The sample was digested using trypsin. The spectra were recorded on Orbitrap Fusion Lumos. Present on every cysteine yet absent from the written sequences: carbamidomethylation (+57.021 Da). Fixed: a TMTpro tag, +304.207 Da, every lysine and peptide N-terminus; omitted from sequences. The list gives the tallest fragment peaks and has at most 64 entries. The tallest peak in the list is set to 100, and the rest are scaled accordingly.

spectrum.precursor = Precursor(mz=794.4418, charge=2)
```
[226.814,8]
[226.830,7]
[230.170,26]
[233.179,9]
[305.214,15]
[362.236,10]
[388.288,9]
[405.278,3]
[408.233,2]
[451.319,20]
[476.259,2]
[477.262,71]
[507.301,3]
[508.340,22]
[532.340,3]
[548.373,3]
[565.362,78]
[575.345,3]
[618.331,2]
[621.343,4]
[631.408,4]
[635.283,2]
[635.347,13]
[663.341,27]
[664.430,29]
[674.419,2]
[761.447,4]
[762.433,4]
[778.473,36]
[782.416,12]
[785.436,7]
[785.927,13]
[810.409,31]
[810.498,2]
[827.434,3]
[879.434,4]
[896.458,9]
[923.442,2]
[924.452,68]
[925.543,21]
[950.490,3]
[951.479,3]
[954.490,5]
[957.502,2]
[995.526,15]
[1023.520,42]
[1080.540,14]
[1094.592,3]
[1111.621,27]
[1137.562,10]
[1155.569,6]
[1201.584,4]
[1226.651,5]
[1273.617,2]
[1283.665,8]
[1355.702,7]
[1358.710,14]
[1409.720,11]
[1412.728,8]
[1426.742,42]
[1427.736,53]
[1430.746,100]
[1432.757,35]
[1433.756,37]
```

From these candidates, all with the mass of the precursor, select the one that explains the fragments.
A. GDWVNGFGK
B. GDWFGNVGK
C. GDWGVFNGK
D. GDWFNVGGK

Answer D: GDWFNVGGK.

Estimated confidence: 99%
Ion assignments:
305.214  whole tag
362.236  b1
451.319  y1
477.262  b2
508.340  y2
565.362  y3
635.347  a3
663.341  b3
664.430  y4
761.447  y5-NH3
778.473  y5
782.416  a4
785.436  parent-H2O^2+
785.927  parent-NH3^2+
810.409  b4
896.458  a5
924.452  b5
925.543  y6
995.526  a6
1023.520  b6
1080.540  b7
1094.592  y7-NH3
1111.621  y7
1137.562  b8
1226.651  y8